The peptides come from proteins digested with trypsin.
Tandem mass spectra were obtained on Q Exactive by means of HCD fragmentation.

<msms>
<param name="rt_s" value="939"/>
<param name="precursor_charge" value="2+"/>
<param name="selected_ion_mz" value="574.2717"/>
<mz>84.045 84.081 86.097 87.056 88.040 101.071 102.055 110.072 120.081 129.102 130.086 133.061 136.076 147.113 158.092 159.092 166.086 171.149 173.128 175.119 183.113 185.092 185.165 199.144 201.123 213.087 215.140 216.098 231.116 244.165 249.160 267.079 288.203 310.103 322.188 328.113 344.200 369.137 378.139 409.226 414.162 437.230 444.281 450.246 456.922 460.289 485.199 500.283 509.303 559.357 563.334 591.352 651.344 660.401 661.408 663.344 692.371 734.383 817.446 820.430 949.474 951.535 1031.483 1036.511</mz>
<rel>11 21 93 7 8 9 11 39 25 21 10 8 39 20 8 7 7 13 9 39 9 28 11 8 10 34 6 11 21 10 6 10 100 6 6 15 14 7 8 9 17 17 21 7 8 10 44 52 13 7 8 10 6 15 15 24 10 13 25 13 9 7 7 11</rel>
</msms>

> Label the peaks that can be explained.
{"y1 +R": 175.119, "y2 +L": 288.203, "y4 +PD": 500.283, "y5 +Y": 663.344, "y6 +A": 734.383, "y8 +TN": 949.474, "y9 +S": 1036.511, "b4": 414.162, "b5 +A": 485.199, "y1-NH3": 158.092, "a1": 84.045, "internal PD-CO": 185.092, "internal PD": 213.087, "internal TN": 216.098, "imm L/I": 86.097, "imm N": 87.056, "imm D": 88.040, "imm Q": 101.071, "imm Y": 136.076}

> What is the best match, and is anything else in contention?
(-17.03)-QSTNAYPDLR (99%)

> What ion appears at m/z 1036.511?
The peak at m/z 1036.511 is assigned to y9, which represents the last 9 residues (STNAYPDLR), charge 1+.